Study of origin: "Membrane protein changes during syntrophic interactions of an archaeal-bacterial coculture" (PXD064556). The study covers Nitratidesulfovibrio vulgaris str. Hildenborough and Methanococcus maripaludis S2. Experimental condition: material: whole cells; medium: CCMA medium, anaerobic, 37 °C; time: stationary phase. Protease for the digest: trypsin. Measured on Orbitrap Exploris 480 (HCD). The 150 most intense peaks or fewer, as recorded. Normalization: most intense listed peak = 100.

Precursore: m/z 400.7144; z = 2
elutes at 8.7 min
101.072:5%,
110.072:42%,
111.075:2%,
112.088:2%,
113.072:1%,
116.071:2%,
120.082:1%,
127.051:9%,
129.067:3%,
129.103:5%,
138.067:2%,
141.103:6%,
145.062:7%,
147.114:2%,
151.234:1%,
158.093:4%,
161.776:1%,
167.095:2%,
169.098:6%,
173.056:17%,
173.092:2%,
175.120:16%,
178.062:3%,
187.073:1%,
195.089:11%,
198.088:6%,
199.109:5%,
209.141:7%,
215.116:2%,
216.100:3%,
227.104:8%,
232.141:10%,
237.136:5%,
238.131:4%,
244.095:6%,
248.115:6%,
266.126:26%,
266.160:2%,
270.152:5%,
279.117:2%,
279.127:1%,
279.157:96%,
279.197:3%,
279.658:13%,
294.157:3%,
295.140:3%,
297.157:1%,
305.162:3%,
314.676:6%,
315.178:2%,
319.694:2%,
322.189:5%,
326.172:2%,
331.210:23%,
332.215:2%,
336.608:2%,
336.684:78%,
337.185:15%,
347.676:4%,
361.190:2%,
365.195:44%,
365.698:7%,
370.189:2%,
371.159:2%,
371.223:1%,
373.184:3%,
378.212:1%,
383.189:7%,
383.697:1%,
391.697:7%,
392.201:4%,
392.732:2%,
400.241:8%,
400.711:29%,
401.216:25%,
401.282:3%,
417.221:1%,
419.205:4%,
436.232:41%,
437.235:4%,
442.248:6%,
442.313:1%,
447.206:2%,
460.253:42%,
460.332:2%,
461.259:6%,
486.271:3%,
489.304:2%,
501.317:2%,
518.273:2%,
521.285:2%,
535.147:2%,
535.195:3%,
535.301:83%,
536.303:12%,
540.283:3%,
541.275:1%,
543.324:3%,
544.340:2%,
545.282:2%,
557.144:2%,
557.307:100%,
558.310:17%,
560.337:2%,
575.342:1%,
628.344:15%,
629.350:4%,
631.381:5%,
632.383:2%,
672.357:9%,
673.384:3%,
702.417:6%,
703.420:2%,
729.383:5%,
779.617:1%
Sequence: AGHVNFR (confidence 0.99)
Modified residues: none; Chemical formula: C35H53N13O9; Error: +6.6 ppm; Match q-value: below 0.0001; Protein: SsrA-binding protein (smpB, Q72DV1); Protein's organism: Nitratidesulfovibrio vulgaris; Order not fixed by the main ion series: none
Fragment assignments: 101.07 a2 | 110.07 imm H | 111.08 imm H M+1 | 112.09 imm R-NH3 | 120.08 imm F | 129.07 b2 | 158.09 y1-NH3 | 167.10 internal GH-CO | 175.12 y1 | 195.09 internal GH | 209.14 internal HV-CO | 237.14 internal HV | 238.13 a3 | 248.12 b3-H2O | 266.13 b3 | 294.16 internal GHV | 305.16 y2-NH3 | 322.19 y2 | 336.68 y5²⁺ | 337.19 y5²⁺ M+1 | 361.19 internal VNF | 365.20 b4 | 400.71 precursor²⁺ | 401.22 precursor²⁺ M+1 | 419.21 y3-NH3 | 436.23 y3 | 437.24 y3 M+1 | 518.27 y4-NH3 | 535.30 y4 | 536.30 y4 M+1 | 672.36 y5 | 729.38 y6
Likely interfering peptide: GDAPEVGR, charge 2, m/z 400.70; its peaks: 173.06 b2 | 232.14 y2 | 244.10 b3 | 331.21 y3 | 460.25 y4 | 557.31 y5 | 628.34 y6